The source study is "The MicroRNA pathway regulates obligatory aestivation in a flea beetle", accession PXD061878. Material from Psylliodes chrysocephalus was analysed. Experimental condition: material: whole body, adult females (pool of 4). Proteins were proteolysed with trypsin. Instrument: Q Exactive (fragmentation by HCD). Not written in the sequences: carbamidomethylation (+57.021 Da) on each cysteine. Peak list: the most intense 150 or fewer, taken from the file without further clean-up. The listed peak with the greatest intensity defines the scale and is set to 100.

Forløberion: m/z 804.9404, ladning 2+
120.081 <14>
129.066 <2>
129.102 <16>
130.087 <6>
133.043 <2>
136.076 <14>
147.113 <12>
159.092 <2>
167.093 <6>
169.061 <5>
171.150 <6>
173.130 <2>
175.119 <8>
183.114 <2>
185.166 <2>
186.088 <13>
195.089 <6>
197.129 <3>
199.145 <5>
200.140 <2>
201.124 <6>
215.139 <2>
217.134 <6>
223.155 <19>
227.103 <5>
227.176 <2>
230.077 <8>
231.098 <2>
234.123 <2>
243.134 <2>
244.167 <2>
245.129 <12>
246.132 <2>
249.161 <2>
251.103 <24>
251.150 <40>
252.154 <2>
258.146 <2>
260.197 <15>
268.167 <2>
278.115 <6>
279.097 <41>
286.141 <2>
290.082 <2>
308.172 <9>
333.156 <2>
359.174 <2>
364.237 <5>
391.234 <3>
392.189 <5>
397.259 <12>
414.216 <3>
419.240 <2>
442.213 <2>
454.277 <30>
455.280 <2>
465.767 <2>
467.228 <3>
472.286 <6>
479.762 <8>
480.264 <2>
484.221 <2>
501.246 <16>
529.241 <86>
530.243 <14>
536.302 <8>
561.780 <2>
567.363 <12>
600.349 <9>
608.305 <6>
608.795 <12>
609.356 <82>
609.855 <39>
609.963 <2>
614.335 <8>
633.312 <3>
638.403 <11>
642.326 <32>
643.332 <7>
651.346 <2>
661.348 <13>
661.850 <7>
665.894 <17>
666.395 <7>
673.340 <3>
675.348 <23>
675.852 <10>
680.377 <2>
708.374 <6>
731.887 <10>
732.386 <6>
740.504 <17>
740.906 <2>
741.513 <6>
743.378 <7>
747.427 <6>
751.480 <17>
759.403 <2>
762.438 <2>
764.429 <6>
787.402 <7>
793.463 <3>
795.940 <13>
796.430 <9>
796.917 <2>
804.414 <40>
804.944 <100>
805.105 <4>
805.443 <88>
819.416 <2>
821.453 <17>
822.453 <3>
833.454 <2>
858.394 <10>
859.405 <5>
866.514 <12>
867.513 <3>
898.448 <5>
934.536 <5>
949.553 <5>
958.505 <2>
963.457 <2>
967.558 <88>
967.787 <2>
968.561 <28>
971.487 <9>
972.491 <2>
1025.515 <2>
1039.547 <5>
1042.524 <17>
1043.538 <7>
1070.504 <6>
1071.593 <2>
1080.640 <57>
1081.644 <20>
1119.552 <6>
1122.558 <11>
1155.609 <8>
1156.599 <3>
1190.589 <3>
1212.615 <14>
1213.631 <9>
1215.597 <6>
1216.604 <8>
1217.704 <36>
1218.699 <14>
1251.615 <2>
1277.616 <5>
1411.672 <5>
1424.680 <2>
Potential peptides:
1. DYIHITDLAIGHLK (confidence 0.99)
Elemental formula: C74H117N19O21 | Matched intensity: 73% | Backbone bonds with an ion: 13 of 13 | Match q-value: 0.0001 | Organism: Psylliodes chrysocephalus | Measured neutral mass: 1607.866 Da | Order not shown by the fragments: none
Fragment ions: 804.944 precursor^2 | 967.558 y9 | 805.443 precursor^2 13C | 529.241 b4 | 609.356 y11^2 | 1080.640 y10 | 279.097 b2 | 251.150 int IH | 609.855 y11^2 13C | 1217.704 y11 | 642.326 b5 | 454.277 y4 | 968.561 y9 13C | 251.103 a2 | 675.348 b12^2 | 1081.644 y10 13C | 223.155 int IH-CO | 1042.524 b9 | 665.894 y12^2 | 751.480 y7 | 129.102 y1-H2O | 501.246 a4 | 260.197 y2 | 530.243 b4 13C | 136.076 imm(Y) | 1212.615 b11 | 1218.699 y11 13C | 795.940 precursor-H2O^2 | 147.113 y1 | 567.363 y5 | 866.514 y8 | 397.259 y3 | 638.403 y6 | 858.394 b7 | 731.887 b13^2 | 675.852 b12^2 13C | 600.349 y11-H2O^2 | 971.487 b8 | 796.430 precursor-NH3^2 | 308.172 int IGH | 1155.609 b10 | 614.335 a5 | 643.332 b5 13C | 666.395 y12^2 13C | 743.378 b6 | 732.386 b13^2 13C | 747.427 y13^2 | 130.087 y1-NH3 | 167.093 int GH-CO | 195.089 int GH | 949.553 y9-H2O | 364.237 int IHI | 197.129 int IT-H2O | 414.216 int YIH | 467.228 int HITD | 867.513 y8 13C | 455.280 y4 13C | 972.491 b8 13C | 215.139 int IT | 252.154 int IH 13C